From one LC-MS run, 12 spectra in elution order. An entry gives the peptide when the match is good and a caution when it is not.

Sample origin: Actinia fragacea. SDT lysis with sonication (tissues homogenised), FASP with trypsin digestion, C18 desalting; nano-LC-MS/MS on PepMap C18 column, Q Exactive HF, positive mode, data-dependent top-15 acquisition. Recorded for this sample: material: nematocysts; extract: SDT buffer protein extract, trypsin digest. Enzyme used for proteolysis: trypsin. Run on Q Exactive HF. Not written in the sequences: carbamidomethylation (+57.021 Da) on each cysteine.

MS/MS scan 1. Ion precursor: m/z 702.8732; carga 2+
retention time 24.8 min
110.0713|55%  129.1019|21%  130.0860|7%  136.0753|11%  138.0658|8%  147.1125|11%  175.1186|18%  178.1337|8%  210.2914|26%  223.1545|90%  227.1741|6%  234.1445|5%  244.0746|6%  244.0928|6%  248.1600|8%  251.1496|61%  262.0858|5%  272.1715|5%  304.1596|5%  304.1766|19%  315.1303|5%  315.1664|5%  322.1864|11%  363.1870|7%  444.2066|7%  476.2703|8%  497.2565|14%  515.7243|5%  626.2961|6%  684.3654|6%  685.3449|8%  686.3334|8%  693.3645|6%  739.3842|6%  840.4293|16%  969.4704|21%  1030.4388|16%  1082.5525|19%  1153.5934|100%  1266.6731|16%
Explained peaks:
mz,ion
110.0713,imm H
175.1186,y1
223.1545,a2
251.1496,b2
304.1766,b3-18
322.1864,b3
497.2565,y4
626.2961,y5
693.3645,precursor-18^2
739.3842,y6
840.4293,y7
969.4704,y8
1082.5525,y9
1153.5934,y10
1266.6731,y11
Best candidate: HIALETLEGHQR selected as M+1, probability 99%

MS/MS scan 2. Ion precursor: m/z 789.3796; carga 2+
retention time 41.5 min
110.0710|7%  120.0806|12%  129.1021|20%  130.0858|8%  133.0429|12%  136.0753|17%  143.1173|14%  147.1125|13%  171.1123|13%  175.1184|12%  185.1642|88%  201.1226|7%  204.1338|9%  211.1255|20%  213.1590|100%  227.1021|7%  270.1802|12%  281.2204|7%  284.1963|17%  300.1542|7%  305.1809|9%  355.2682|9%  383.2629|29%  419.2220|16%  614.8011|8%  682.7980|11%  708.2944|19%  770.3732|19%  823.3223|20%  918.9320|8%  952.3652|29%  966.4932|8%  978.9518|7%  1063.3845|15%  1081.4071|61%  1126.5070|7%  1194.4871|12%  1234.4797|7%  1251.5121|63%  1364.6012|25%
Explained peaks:
mz,ion
129.1021,y1-18
130.0858,y1-17
133.0429,imm C(cam)
143.1173,int(IG-28)
147.1125,y1
171.1123,int(IG)
185.1642,a2
204.1338,y2
213.1590,b2
270.1802,int(VIG)
284.1963,int(IGI)
300.1542,int(GIE)
305.1809,y3
355.2682,a4
383.2629,b4
419.2220,y4
682.7980,y12^2
708.2944,y6
823.3223,y7
952.3652,y8
1081.4071,y9
1194.4871,y10
1234.4797,y11-17
1251.5121,y11
1364.6012,y12
Best candidate: IVIGIEEDCENTGK selected as M+1, probability 99%

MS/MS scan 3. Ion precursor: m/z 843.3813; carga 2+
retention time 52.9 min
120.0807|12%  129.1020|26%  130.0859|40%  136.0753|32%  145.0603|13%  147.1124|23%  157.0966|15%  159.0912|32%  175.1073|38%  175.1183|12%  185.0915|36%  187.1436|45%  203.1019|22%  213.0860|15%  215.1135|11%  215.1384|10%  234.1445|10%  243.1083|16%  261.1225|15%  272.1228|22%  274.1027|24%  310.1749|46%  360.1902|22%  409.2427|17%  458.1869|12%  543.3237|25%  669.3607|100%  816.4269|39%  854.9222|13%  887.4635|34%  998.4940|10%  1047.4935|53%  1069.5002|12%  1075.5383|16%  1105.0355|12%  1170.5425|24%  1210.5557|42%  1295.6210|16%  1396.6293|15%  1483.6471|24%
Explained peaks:
mz,ion
120.0807,imm F
129.1020,y1-18
130.0859,y1-17
136.0753,imm Y
145.0603,int(SG)
147.1124,y1
175.1073,a2
185.0915,b2-18
203.1019,b2
261.1225,int(FP(ox))
272.1228,b3-18
274.1027,int(SGE)
310.1749,y2
360.1902,int(P(ox)FV)
409.2427,y3
458.1869,b5-18
669.3607,y5
816.4269,y6
887.4635,y7
1047.4935,y8
1210.5557,y9
1396.6293,y11
1483.6471,y12
Best candidate: TTSGEYCAFP(ox)FVYK, probability 75%; or anything else, probability 25%

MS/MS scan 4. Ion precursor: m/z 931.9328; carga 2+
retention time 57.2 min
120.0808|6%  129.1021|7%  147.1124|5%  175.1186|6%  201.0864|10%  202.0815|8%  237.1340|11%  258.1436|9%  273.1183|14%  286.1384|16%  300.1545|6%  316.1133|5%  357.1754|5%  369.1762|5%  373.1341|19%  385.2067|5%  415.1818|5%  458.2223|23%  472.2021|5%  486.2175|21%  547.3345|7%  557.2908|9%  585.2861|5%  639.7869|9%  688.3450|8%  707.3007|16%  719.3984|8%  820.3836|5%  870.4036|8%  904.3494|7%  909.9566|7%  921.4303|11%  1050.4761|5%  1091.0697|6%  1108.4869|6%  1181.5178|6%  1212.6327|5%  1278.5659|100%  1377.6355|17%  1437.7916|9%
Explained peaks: none
Best candidate: no peptide assigned

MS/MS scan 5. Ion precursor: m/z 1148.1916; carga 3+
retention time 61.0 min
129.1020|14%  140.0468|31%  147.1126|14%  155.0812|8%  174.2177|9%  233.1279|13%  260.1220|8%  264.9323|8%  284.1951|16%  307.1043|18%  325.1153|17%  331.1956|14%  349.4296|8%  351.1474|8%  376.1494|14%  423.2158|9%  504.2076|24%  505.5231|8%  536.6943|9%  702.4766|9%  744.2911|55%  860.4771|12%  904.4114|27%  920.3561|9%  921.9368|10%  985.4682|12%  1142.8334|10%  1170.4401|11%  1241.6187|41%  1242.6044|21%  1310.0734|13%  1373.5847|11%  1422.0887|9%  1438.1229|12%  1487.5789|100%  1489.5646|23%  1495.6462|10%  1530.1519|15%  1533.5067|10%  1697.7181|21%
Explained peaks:
mz,ion
376.1494,int(PYD)
423.2158,b3
504.2076,int(PYDQ)
744.2911,y12^2
860.4771,b7
1170.4401,y9
1241.6187,b10
1487.5789,y12
1697.7181,y14
Best candidate: WVHPQIVYAM(ox)PYDQPIPGYCNNTCNTMR selected as M+1, probability 55%; or anything else, probability 45%

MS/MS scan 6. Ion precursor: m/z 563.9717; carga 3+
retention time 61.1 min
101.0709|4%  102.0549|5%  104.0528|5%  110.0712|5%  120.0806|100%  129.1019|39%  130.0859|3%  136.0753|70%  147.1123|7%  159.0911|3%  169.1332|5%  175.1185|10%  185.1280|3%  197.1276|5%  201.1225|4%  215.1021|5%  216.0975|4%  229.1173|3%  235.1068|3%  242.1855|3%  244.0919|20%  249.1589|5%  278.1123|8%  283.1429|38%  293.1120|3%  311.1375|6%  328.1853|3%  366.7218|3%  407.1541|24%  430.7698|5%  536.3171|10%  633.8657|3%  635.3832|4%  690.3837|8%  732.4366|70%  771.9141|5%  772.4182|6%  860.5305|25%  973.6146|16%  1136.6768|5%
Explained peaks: none
Best candidate: unknown

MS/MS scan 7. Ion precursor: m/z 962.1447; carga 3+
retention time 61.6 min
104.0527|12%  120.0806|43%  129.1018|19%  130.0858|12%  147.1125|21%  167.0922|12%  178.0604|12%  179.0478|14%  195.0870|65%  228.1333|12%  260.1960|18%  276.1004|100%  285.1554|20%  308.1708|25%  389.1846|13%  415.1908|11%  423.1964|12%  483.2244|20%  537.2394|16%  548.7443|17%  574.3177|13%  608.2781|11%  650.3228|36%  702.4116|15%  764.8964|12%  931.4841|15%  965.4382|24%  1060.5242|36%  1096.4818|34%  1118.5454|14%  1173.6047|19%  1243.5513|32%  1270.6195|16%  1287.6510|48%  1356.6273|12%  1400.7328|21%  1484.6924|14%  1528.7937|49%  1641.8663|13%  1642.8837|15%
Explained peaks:
mz,ion
104.0527,imm M
120.0806,imm F
129.1018,y1-18
130.0858,y1-17
147.1125,y1
167.0922,a2
195.0870,b2
228.1333,int(NI)
260.1960,y2
308.1708,b3
423.1964,b4
483.2244,b9^2
537.2394,b5
548.7443,b10^2
574.3177,y5
650.3228,b6
702.4116,y6
764.8964,y14^2
931.4841,y8
965.4382,b9
1060.5242,y9
1096.4818,b10
1173.6047,y10
1243.5513,b11
1270.6195,y11-17
1287.6510,y11
1356.6273,b12
1400.7328,y12
1484.6924,b14
1528.7937,y14
1641.8663,y15
1642.8837,y15 13C
Best candidate: GHLDNISNNMFIGAINIENDKANQ(deam)IK, probability 55%; or GHLDNISNNMFIGAINIENDKAN(deam)QIK, probability 45%

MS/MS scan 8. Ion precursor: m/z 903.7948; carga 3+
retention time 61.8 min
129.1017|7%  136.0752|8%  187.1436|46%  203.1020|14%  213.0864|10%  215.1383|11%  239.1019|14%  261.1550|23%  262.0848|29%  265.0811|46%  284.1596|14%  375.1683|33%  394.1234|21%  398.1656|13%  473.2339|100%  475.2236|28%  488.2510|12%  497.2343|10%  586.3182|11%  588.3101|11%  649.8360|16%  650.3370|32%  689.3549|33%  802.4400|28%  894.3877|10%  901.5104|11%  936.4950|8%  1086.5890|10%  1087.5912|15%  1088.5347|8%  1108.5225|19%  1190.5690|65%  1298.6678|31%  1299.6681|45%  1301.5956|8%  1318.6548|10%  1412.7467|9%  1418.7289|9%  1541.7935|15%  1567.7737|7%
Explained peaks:
mz,ion
129.1017,y1-18
187.1436,a2
215.1383,b2
261.1550,y2
473.2339,y4
586.3182,y5
1088.5347,y10
1108.5225,b10
1318.6548,b12
Best candidate: TIDEGLQDHVPIVTTGSMQVIPDNK selected as M+2, probability 85%; or anything else, probability 15%

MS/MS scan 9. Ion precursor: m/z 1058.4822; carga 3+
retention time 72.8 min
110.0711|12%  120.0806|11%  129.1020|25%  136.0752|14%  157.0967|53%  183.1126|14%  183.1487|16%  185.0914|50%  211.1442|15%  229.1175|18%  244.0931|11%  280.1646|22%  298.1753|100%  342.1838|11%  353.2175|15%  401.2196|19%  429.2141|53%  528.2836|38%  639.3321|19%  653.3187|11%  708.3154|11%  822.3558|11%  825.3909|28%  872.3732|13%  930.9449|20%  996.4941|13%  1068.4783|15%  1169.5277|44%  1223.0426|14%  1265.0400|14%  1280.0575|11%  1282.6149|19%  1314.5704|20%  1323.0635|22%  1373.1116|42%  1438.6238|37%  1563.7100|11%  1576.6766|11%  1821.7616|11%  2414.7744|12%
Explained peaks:
mz,ion
110.0711,imm H
120.0806,imm F
136.0752,imm Y
157.0967,a2
183.1487,int(PL-28)
185.0914,b2
211.1442,int(PL)
229.1175,y2-18
244.0931,int(EN)
280.1646,b3-18
298.1753,b3
342.1838,int(PLM)
401.2196,a4
429.2141,b4
528.2836,b5
639.3321,y5
825.3909,y7
872.3732,b15^2
1068.4783,y9
1169.5277,y10
1282.6149,y11
1314.5704,y22-17^2
1323.0635,y22^2
Best candidate: SPLMVSDSLLHCENCFITNEGEKYTEV selected as M+1, probability 85%; or anything else, probability 15%

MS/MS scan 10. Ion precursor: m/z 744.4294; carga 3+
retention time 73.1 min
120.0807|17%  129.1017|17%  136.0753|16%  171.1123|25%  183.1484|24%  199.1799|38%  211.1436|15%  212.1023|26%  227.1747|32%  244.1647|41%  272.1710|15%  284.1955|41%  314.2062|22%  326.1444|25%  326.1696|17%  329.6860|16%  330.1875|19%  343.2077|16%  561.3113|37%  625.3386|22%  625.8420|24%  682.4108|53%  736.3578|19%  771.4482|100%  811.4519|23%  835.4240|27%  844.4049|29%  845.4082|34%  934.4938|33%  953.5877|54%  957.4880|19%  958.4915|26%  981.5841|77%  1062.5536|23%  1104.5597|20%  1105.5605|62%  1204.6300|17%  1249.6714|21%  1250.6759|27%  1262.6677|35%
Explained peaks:
mz,ion
129.1017,y1-18
136.0753,imm Y
244.1647,y2
326.1444,int(PNN)
326.1696,int(EPV)
329.6860,b5^2
330.1875,b5^2 13C
561.3113,b4
625.3386,y11^2
625.8420,y11^2 13C
682.4108,y6
771.4482,b6
811.4519,y7
953.5877,a8
981.5841,b8
1249.6714,y11
1250.6759,y11 13C
Best candidate: RYQIPLPLPNNLEPVQ(deam)LPK selected as M+1, probability 85%; or anything else, probability 15%

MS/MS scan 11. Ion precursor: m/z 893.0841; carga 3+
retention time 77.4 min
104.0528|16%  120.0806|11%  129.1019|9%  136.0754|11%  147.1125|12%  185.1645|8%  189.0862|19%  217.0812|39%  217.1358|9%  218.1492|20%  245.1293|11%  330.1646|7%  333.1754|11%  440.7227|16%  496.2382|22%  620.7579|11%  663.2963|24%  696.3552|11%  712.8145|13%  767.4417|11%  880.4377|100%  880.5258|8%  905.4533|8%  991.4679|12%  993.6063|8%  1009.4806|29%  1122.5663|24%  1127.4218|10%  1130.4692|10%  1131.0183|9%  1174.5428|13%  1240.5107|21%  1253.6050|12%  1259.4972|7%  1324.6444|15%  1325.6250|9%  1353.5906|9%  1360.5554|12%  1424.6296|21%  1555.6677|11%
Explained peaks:
mz,ion
104.0528,imm M
129.1019,y1-18
136.0754,imm Y
147.1125,y1
189.0862,a2
217.0812,b2
217.1358,int(ML-28)
218.1492,y2
245.1293,int(ML)
330.1646,b3
333.1754,y3
440.7227,y8^2
496.2382,y4
663.2963,int(P(ox)SALYD)
880.4377,y8
991.4679,y9-18
1009.4806,y9
1122.5663,y10
1127.4218,b10
1131.0183,y20^2
1174.5428,y21^2
1240.5107,b11
1253.6050,y11
1324.6444,y12
1353.5906,b12
1424.6296,b13
1555.6677,b14
Best candidate: SELSGNLEDCLLAMLEP(ox)SALYDAK with a sodium ion in place of a proton (+21.982 Da); the site is not settled, probability 40%; or anything else, probability 60%

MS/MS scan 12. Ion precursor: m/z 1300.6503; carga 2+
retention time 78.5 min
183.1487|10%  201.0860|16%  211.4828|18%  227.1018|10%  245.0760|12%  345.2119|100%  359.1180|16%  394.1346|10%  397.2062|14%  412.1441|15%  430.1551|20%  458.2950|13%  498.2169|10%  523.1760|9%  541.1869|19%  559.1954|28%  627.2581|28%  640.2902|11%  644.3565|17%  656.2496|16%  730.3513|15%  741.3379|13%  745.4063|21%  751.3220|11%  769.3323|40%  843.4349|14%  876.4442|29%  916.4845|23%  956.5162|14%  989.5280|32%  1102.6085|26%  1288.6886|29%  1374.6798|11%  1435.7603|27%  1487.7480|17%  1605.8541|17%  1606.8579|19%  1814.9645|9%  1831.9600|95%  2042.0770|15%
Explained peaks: none
Best candidate: unassigned